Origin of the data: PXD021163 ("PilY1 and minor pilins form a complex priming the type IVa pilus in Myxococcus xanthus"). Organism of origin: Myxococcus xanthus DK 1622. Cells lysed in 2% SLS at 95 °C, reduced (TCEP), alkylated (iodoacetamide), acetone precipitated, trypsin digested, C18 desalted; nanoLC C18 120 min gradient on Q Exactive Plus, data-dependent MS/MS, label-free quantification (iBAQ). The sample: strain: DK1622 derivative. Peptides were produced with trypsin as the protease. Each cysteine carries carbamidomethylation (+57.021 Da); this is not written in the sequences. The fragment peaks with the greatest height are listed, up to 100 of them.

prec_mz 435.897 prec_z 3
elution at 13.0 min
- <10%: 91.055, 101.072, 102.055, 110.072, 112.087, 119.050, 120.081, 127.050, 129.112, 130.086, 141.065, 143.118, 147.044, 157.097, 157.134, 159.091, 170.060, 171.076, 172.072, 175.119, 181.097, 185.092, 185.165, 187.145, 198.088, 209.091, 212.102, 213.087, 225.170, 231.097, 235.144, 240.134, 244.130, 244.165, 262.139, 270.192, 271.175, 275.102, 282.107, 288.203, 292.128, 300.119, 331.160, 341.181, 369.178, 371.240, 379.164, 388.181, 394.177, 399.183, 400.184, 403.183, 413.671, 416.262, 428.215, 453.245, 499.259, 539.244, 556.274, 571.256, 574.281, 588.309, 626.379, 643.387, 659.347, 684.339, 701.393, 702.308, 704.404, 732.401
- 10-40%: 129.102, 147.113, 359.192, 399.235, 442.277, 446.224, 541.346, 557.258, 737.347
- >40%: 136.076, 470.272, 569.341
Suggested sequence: RIEAVYQSPDK
Confidence in the match: firm, 99%
Modified residues: none
Monoisotopic mass: 1304.6725 Da
Explained intensity: 79%
Backbone bonds with an ion: 9 of 10
Protein match: Peptidyl-dipeptidase Dcp (dcp, Q1DA16)
Residues the ladder does not order: R1-I2
Fragment matches: 101.072 is Imm-Q, 102.055 is Imm-E, 112.087 is Imm-R-NH3, 129.102 is y1-H2O, 129.112 is a1, 130.086 is y1-NH3, 136.076 is Imm-Y, 147.113 is y1, 157.097 is int SP-CO, 185.092 is int SP, 213.087 is int PD, 244.130 is y2-H2O, 262.139 is y2, 270.192 is b2, 282.107 is int SPD-H2O, 292.128 is int YQ, 300.119 is int SPD, 341.181 is y3-H2O, 359.192 is y3, 369.178 is y6^2, 371.240 is a3, 379.164 is int YQS, 399.235 is b3, 428.215 is y4-H2O, 442.277 is a4, 446.224 is y4, 453.245 is b4-NH3, 470.272 is b4, 541.346 is a5, 556.274 is y5-H2O, 557.258 is y5-NH3, 569.341 is b5, 574.281 is y5, 704.404 is a6, 732.401 is b6, 737.347 is y6